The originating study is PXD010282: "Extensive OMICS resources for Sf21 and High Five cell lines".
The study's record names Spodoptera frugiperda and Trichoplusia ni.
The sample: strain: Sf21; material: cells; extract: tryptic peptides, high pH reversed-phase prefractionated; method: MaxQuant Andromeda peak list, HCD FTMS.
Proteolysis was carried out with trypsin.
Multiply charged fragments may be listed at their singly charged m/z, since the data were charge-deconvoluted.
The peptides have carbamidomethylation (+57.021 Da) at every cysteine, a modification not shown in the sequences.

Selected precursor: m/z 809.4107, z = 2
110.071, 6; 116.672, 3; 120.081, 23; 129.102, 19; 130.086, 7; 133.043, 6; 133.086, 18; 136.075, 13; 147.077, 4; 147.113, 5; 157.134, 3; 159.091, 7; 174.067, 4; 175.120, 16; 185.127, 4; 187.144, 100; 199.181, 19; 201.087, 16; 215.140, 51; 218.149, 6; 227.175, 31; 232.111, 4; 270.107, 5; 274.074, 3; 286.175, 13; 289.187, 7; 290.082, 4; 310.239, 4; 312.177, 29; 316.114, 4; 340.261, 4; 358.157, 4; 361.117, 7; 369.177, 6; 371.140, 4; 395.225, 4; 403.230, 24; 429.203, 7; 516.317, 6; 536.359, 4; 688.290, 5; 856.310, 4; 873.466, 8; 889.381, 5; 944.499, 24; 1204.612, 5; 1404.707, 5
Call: TIAECVADELINAAK (0.99)
Elemental formula: C68H116N18O25S | Explained intensity: 65% | Bonds covered: 9 of 14 | Neutral mass: 1616.807 Da | Order not shown by the fragments: T1-I2, E4-V6, D8-L10
Ion assignments:
ion	m/z
a2	187.144
b2	215.140
int(LI)	227.175
y9	944.499
y4	403.230
y1-H2O	129.102
int(LI-CO)	199.181
int(AE)	201.087
b3	286.175
y8	873.466
int(AEC)	361.117
y3	289.187
y1-NH3	130.086
Imm-C(cam)	133.043
y5	516.317
y2	218.149
y1	147.113
int(EC)	290.082
int(ADE)	316.114
int(IA)	185.127
int(IA-CO)	157.134